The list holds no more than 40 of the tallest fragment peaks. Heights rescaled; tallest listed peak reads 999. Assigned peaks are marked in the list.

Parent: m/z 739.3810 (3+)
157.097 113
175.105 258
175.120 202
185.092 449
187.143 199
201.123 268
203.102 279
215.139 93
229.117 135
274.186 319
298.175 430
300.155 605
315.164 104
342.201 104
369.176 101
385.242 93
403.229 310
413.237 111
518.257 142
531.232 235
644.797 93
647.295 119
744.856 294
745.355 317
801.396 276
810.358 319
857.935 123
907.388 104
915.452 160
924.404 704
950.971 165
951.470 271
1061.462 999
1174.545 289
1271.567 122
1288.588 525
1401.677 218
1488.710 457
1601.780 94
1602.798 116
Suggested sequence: no confident match

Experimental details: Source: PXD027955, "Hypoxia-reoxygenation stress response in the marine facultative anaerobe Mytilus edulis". organism=Mytilus edulis. Cleavage enzyme: trypsin. Source instrument: Q Exactive.